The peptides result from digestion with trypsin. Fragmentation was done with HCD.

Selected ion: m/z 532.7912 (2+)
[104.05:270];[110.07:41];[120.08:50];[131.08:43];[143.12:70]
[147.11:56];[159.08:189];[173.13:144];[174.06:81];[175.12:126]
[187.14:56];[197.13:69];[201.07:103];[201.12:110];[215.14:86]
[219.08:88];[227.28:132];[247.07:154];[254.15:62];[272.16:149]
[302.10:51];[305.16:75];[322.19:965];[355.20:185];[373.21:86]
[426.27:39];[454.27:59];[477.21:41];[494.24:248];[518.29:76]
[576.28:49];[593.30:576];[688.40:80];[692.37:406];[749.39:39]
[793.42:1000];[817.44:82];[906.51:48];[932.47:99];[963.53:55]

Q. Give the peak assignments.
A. 120.08 (imm F), 131.08 (a2), 159.08 (b2), 173.13 (int TV-CO), 175.12 (y1), 187.14 (int IT-CO), 197.13 (int IT-H2O), 201.12 (int TV), 215.14 (int IT), 254.15 (b3-H2O), 272.16 (b3), 305.16 (y2-NH3), 322.19 (y2), 355.20 (b4-H2O), 373.21 (b4), 454.27 (b5-H2O), 477.21 (y4-NH3), 494.24 (y4), 576.28 (y5-NH3), 593.30 (y5), 692.37 (y6), 793.42 (y7), 906.51 (y8), 963.53 (y9)

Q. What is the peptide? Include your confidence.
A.
- TGITVVGDFR (99%)

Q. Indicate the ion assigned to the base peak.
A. Identity of m/z 793.42: y7 - the last 7 residues (TVVGDFR), charge 1+.

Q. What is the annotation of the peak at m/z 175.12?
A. m/z 175.12, ion y1, the last residue (R), charge 1+.